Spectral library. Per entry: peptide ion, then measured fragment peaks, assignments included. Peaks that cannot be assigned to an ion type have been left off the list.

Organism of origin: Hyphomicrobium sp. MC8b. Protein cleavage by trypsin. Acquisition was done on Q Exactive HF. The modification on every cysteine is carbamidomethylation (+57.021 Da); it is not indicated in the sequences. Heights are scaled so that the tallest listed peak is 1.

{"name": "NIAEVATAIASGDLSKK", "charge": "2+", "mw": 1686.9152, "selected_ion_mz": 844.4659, "mz": [129.103, 147.112, 157.133, 183.112, 185.128, 200.139, 201.087, 201.122, 228.134, 229.118, 299.171, 300.155, 314.170, 362.240, 428.213, 475.322, 527.278, 647.378, 734.400, 805.446, 918.525, 989.567, 1090.612, 1143.633, 1161.646, 1389.750, 1460.783], "RelativeIntensity": [0.495, 0.087, 0.135, 0.155, 0.081, 1.000, 0.203, 0.135, 0.784, 0.143, 0.430, 0.240, 0.076, 0.080, 0.432, 0.159, 0.085, 0.079, 0.239, 0.528, 0.379, 0.402, 0.549, 0.139, 0.793, 0.216, 0.293], "label": ["y1-H2O", "y1", "IA-CO internal", "LS-H2O internal", "IA internal", "a2", "AE internal", "LS internal", "b2", "EV internal", "b3", "AEV internal", "IAE internal", "y3", "b4", "y4", "b5", "y6", "y7", "y8", "y9", "y10", "y11", "y12-H2O", "y12", "y14", "y15"]}
Est. probability: 0.99

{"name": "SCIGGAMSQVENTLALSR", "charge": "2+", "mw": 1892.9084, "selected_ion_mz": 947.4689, "mz": [158.093, 171.113, 175.119, 186.087, 216.098, 220.076, 228.135, 248.070, 262.151, 299.172, 317.128, 361.154, 375.235, 446.272, 457.186, 528.224, 559.356, 660.402, 774.449, 885.471, 903.490, 1002.563, 1113.590, 1130.614, 1200.624, 1217.647, 1348.689, 1419.724, 1476.752, 1515.750, 1516.739, 1533.771, 1646.846], "RelativeIntensity": [0.036, 0.089, 0.251, 0.079, 0.090, 0.119, 0.087, 0.725, 0.272, 0.075, 0.034, 0.047, 0.190, 0.260, 0.075, 0.109, 0.122, 0.101, 0.276, 0.040, 0.588, 0.513, 0.121, 0.304, 0.100, 1.000, 0.798, 0.181, 0.352, 0.046, 0.081, 0.828, 0.136], "label": ["y1-NH3", "IG internal", "y1", "GGA internal", "SQ internal", "a2", "QV internal", "b2", "y2", "IGGA internal", "GGAM internal", "b3", "y3", "y4", "b5-H2O", "b6-H2O", "y5", "y6", "y7", "y8-H2O", "y8", "y9", "y10-NH3", "y10", "y11-NH3", "y11", "y12", "y13", "y14", "y15-H2O", "y15-NH3", "y15", "y16"]}
Est. probability: 0.90

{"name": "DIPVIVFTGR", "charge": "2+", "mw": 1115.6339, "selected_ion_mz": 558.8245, "mz": [86.097, 88.039, 112.087, 120.081, 158.091, 159.077, 169.133, 175.119, 185.165, 197.128, 201.123, 213.160, 215.114, 221.128, 229.117, 232.140, 249.123, 310.213, 316.161, 326.170, 333.187, 409.281, 425.240, 444.766, 463.229, 480.256, 562.299, 579.324, 675.383, 692.409, 791.475, 888.531], "RelativeIntensity": [0.651, 0.015, 0.040, 0.141, 0.065, 0.017, 1.000, 0.187, 0.169, 0.724, 0.595, 0.122, 0.043, 0.014, 0.064, 0.037, 0.020, 0.211, 0.067, 0.055, 0.062, 0.040, 0.031, 0.013, 0.042, 0.304, 0.029, 0.535, 0.015, 0.933, 0.293, 0.276], "label": ["immonium L/I", "a1", "immonium R-NH3", "immonium F", "y1-NH3", "TG internal", "PV-CO internal", "y1", "VI-CO internal", "PV internal", "a2", "VI internal", "y2-NH3", "FT-CO internal", "b2", "y2", "FT internal", "IPV internal", "y3-NH3", "b3", "y3", "PVIV internal", "b4", "y8++", "y4-NH3", "y4", "y5-NH3", "y5", "y6-NH3", "y6", "y7", "y8"]}
Est. probability: 0.99

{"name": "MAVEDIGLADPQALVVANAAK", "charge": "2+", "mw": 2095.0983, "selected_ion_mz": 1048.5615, "mz": [147.113, 157.134, 171.113, 175.090, 185.128, 201.123, 203.085, 226.120, 229.119, 242.150, 245.076, 284.196, 286.141, 289.187, 297.157, 300.157, 302.154, 344.145, 357.178, 358.163, 399.228, 403.227, 410.242, 412.185, 415.182, 431.195, 474.267, 509.310, 528.211, 546.225, 573.334, 608.378, 672.410, 716.332, 785.492, 856.526, 1064.609, 1081.637, 1196.659, 1267.708, 1380.779, 1437.812], "RelativeIntensity": [0.058, 0.064, 0.159, 0.141, 0.067, 0.069, 0.381, 0.120, 0.152, 0.083, 0.087, 0.063, 0.065, 0.034, 0.144, 0.065, 0.255, 0.277, 0.073, 0.076, 0.065, 0.091, 0.160, 0.068, 0.166, 0.112, 0.304, 0.145, 0.076, 0.232, 0.318, 0.105, 0.157, 0.071, 0.105, 0.085, 0.060, 1.000, 0.266, 0.265, 0.088, 0.353], "label": ["y1", "LA-CO internal", "AV internal", "a2", "LA internal", "y2-NH3", "b2", "PQ internal", "VE internal", "GLA internal", "ED internal", "IGL internal", "DIG internal", "y3", "PQA internal", "AVE internal", "b3", "VED internal", "GLAD internal", "EDI internal", "DIGL internal", "y4", "PQAL internal", "ADPQ internal", "AVED internal", "b4", "y5", "PQALV internal", "b5-H2O", "b5", "y6", "PQALVV internal", "y7", "b7", "y8", "y9", "y11-NH3", "y11", "y12", "y13", "y14", "y15"]}
Est. probability: 0.99